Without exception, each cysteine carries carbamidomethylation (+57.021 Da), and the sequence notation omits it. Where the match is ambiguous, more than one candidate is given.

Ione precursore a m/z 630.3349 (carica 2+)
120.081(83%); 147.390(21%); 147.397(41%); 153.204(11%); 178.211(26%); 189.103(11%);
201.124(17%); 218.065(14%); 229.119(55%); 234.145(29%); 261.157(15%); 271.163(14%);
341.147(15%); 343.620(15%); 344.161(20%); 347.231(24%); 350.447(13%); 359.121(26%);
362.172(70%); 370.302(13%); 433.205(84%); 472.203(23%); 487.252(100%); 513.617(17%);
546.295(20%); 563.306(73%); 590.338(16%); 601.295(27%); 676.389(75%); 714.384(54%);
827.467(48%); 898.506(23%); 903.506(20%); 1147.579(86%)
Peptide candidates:
1. (+27.99)-VSFALLNPENK: 0.90
Modifications: formylation on the N-terminus
Theoretical neutral mass: 1258.6558 Da
Precursor mass error: -0.4 ppm
Matched intensity: 47%
Bond coverage: 6 of 10
Measured neutral mass: 1258.655 Da
Fragment matches: y2 261.157, y4 487.252, y5 601.295, y6 714.384, y7 827.467, y8 898.506, b3 362.172, b4 433.205, b5 546.295, b3-H2O 344.161, int NPE 341.147, imm. F 120.081

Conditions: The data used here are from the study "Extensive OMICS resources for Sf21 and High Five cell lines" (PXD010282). Organisms in this study: Spodoptera frugiperda and Trichoplusia ni. Sample conditions: strain: High Five; material: cells; extract: tryptic peptides, high pH reversed-phase prefractionated; method: MaxQuant Andromeda peak list, HCD FTMS. The digesting enzyme was trypsin. Where isotope peaks gave a fragment's charge, it was converted to its singly charged m/z.